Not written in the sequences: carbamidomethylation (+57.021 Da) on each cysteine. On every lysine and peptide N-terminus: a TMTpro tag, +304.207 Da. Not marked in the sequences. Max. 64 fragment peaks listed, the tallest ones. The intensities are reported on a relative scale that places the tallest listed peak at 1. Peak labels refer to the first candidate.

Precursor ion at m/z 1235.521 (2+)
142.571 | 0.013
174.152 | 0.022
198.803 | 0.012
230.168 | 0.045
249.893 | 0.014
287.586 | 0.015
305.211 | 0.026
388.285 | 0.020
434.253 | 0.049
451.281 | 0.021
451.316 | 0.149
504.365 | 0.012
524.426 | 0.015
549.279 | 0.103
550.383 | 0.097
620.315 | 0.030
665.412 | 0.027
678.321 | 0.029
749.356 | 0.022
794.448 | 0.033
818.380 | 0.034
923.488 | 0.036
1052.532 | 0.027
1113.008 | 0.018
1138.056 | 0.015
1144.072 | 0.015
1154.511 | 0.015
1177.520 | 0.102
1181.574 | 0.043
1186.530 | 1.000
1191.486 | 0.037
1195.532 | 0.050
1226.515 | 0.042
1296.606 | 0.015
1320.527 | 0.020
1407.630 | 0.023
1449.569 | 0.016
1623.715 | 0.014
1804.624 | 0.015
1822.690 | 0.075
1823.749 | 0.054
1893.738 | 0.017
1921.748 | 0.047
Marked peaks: 451.316 is y1, 550.383 is y2, 665.412 is y3, 794.448 is y4, 923.488 is y5, 1052.532 is y6, 1181.574 is y7, 1296.606 is y8, 434.253 is b1, 678.321 is b3, 749.356 is b4, 1407.630 is y9-18, 1623.715 is y11-98, 1191.486 is b8-98, 1320.527 is b9-98, 1449.569 is b10-98, 1822.690 is b13-98, 1921.748 is b14-98, 1186.530 is parent-98(2+), 1226.515 is parent-18(2+), 305.211 is cleaved tag
Assignment: EEDAES(ph)EDEEEEDVK
Probability: 98%
PTMs: phosphorylation on S6 | Calculated monoisotopic mass: 2469.0453 Da | Matched intensity: 74% | Protein: Nucleophosmin (NPM1, P06748) | Protein positions: 120-134 | Taxon: Homo sapiens | Measured neutral mass: 2469.027 Da | Termini: one end was not made by the enzyme

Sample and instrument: Species listed for the study: Homo sapiens and Bos taurus. Tryptic digests labelled with TMTpro, quenched/treated with Tris, hydroxylamine or methylamine (or methanol, ammonium hydroxide for protein mix, 3 h); channels pooled and phosphopeptides enriched with magnetic Zr IMAC beads; LC-MS/MS on Orbitrap Ascend. Sample details: strain: Expi293; material: cell line tryptic peptides; treatment: pooled quench conditions; extract: phosphopeptide enriched (Zr IMAC); pooled channels: Tris, hydroxylamine, methylamine quench. Proteins were cut into peptides with trypsin. Instrument used: Orbitrap Ascend. Fragmentation used: HCD.